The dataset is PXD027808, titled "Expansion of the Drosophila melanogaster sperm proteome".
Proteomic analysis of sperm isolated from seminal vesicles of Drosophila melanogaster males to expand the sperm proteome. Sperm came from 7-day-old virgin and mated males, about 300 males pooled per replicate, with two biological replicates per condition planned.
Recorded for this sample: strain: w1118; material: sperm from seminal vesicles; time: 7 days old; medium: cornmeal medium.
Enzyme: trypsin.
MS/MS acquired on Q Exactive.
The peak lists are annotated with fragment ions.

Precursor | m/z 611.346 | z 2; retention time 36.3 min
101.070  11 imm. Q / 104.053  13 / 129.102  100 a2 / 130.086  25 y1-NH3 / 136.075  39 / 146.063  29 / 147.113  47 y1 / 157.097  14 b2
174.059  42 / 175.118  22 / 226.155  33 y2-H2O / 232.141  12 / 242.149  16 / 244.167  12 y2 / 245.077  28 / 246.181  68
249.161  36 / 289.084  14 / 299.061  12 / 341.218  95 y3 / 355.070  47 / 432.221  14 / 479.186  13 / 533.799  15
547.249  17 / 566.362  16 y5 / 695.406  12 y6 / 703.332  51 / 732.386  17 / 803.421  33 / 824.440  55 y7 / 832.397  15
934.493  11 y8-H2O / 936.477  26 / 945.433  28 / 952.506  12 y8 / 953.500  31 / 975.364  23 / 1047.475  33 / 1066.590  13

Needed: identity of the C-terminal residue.
Lysine [K].

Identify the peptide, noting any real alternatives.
{"GVIQEEPKPPK": "high, 99%"}
Another precursor seems to contribute: LYNQGVDAEGR (2+, m/z 611.30): y1 175.118, y2 232.141, y4 432.221, y5 547.249, y7 703.332, y9 945.433, b10 1047.475